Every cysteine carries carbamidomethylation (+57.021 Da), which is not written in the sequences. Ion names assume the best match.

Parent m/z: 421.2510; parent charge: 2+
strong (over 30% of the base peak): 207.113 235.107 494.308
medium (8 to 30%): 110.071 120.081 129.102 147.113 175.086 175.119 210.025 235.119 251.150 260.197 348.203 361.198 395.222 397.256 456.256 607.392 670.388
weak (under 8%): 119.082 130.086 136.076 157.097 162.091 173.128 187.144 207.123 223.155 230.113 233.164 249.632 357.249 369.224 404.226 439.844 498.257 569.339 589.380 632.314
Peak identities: 110.071 imm H | 120.081 imm F | 129.102 y1-18 | 130.086 y1-17 | 147.113 y1 | 207.113 a2 | 207.123 int. PH-28 | 223.155 int. HL-28 | 235.107 b2 | 235.119 int. PH | 251.150 int. HL | 260.197 y2 | 348.203 int. LPH | 369.224 y6-17^2 | 397.256 y3 | 494.308 y4 | 607.392 y5
Top candidate: SFLPHLK [99%]
Formula: C41H64N10O9; Share of listed intensity explained: 69%; Backbone bonds with an ion: 5 of 6; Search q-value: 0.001; Protein: Predicted hydrolase (HAD superfamily) (A0A0F7SRZ9); Location: 39-45; Taxon: Phaffia rhodozyma; Observed mass: 840.487 Da

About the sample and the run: The sample derives from Phaffia rhodozyma. Experimental condition: strain: CBS 6938; material: cells; time: 12 h culture; extract: K-ε-GG ubiquitin remnant peptide enrichment. Digestion protease: trypsin. Instrument: Q Exactive HF-X, HCD.